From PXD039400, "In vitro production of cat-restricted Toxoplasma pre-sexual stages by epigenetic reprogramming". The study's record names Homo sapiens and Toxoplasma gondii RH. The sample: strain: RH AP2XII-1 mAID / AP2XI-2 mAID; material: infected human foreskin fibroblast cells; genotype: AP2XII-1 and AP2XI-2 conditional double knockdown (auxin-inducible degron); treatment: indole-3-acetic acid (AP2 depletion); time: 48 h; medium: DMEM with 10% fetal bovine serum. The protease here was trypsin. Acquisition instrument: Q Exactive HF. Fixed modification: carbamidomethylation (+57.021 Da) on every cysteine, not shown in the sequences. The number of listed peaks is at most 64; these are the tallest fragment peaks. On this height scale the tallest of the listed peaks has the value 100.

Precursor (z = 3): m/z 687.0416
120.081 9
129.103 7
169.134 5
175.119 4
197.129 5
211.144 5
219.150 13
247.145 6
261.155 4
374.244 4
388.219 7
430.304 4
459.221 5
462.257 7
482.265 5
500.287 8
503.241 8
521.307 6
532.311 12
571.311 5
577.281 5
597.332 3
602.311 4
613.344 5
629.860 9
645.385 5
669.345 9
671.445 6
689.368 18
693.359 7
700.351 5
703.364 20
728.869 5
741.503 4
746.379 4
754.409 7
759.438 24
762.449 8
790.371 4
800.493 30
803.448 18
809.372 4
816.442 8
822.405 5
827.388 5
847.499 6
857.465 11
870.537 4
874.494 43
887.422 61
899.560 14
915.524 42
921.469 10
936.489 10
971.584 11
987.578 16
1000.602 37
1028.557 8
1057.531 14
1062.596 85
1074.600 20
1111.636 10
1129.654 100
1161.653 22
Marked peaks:
462.26: y4
577.28: y5 +D
803.45: y7 +LL
874.49: y8 +A
987.58: y9 +I
1074.60: y10 +S
500.29: b4
597.33: b5 +P
857.47: b7 +IM[Oxidation]
129.10: y1-H2O
482.27: b4-H2O
Peptide: KQDKPIM[Oxidation]QSIALLDSLDK
Confidence: 0.99
Could also be: n/a
Chemical formula: C89H155N23O30S; Monoisotopic mass: 2058.1031 Da; Precursor mass error: -0.1 ppm; Share of listed intensity explained: 16%; Cleavages seen: 9 of 17; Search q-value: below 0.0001; Source protein: Nucleolar protein 56 (BN1205_004330, B9PPQ9); Measured neutral mass: 2058.103 Da; Order not fixed by the main ion series: K1-K4, I6-M7, S15-K18
Looks chimeric with: IPVFGVNIGTVQK (2+, m/z 686.40): b2 211.14, y3 374.24, y5 532.31, y7 759.44, y9 915.52, y10 1062.60